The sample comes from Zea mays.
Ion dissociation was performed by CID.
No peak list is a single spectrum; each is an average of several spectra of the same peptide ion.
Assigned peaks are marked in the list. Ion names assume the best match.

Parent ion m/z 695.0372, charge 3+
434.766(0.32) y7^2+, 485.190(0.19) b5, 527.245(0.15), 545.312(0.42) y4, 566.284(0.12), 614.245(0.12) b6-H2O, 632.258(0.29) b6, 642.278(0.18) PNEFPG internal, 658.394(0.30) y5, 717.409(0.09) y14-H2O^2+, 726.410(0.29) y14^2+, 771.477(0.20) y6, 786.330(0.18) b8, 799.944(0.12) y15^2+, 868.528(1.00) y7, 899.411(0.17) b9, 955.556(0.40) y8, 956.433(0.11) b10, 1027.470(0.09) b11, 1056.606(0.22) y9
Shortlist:
1) GSPNEFPGIGATSPLLWLAR, probability 99%
Elemental formula: C96H147N25O27